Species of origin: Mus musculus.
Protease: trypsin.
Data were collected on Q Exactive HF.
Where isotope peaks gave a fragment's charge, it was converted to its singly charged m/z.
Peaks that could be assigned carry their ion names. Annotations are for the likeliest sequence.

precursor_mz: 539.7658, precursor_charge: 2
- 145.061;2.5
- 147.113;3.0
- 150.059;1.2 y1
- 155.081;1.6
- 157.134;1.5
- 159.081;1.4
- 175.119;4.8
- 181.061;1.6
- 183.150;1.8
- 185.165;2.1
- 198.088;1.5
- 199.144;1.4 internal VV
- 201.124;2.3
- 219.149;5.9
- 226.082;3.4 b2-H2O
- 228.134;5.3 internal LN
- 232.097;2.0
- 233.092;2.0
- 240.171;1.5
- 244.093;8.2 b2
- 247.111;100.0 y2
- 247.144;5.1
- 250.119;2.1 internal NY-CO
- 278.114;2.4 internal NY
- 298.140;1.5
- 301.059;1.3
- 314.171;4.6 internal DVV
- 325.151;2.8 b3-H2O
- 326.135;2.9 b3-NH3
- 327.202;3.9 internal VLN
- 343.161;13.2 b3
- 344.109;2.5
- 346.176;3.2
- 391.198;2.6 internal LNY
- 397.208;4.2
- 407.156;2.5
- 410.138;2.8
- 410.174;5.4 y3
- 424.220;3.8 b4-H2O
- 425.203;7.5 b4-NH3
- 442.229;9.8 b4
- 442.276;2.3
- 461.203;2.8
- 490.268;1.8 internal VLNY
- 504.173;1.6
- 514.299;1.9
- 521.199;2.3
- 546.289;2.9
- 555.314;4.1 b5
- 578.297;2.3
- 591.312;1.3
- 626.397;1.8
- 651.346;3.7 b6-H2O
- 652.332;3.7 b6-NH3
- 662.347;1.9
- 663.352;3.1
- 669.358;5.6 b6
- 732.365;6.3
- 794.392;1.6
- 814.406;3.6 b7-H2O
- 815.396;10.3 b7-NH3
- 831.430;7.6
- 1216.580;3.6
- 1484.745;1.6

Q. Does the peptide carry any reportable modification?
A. No modifications to list.

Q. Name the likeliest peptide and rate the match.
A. QDVVLNYPM
Estimated confidence: 99%

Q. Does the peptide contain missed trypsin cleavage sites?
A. None.

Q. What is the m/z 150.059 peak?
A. That's y1 at m/z 150.059, in other words the last residue (M), charge 1+.

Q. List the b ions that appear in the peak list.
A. b2, b3, b4, b5 and b6.